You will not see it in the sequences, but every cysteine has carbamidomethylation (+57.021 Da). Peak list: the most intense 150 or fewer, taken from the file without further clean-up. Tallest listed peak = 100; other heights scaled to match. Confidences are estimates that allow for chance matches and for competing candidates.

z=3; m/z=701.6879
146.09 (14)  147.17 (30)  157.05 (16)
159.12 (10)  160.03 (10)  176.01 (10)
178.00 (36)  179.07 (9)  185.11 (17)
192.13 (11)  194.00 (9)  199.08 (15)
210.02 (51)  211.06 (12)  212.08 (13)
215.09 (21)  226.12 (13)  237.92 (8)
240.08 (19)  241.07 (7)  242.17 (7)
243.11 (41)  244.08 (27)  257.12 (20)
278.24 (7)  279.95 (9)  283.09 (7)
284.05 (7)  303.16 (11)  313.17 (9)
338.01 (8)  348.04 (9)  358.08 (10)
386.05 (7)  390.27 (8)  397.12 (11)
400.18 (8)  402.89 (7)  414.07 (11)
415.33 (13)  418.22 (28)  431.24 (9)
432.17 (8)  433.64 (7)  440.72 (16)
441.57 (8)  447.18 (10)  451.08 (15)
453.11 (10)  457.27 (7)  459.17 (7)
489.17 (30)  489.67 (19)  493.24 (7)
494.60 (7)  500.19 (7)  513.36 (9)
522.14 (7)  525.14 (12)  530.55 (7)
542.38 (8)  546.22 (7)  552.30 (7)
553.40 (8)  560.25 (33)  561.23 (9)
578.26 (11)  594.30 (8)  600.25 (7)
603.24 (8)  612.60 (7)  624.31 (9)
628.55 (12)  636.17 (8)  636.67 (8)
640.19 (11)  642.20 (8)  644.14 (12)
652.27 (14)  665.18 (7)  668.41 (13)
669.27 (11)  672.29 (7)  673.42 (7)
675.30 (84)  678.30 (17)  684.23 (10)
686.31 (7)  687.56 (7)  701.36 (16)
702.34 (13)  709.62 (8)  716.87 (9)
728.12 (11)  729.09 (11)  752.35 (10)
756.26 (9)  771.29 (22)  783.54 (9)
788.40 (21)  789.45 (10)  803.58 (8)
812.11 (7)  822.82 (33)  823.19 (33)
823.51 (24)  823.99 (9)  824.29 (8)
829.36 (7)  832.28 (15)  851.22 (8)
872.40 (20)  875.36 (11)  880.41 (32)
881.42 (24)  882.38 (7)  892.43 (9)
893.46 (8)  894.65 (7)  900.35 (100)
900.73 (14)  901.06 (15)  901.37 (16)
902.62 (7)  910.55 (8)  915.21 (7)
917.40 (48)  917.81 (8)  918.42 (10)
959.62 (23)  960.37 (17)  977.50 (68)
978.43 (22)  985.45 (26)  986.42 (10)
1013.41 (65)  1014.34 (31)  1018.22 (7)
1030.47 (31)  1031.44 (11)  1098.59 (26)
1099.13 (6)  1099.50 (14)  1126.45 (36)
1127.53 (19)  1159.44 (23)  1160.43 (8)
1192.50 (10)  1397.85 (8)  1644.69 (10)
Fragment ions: {"900.35": "b8", "977.50": "y9", "1013.41": "b9", "243.11": "b3", "1126.45": "b10", "880.41": "y8", "1014.34": "b9 isotope", "147.17": "y1", "489.17": "y9++", "418.22": "y4", "771.29": "b7", "978.43": "y9 isotope", "215.09": "a3", "788.40": "y14++", "872.40": "a8", "1127.53": "b10 isotope", "440.72": "y8++", "901.06": "b16++", "668.41": "y6", "303.16": "y3", "603.24": "b11-H2O++", "400.18": "y4-H2O"}
Suggested sequence: AGNREENEILPPDHLN[Deamidated]GVK
ID confidence: 98%
Formula: C89H143N27O32 | Theoretical neutral mass: 2102.0392 Da | Mass error: +1.2 ppm | Matched intensity: 29% | Cleavages seen: 11 of 18 | Observed mass: 2102.042 Da | Order taken from the database: A1-N3, R4-E5, E6-N7, P12-D13, H14-L15, G17-V18

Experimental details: The protein sample was treated with trypsin for digestion. The method of fragmentation was HCD. Low-resolution MS/MS; allow 0.5 m/z on fragment masses.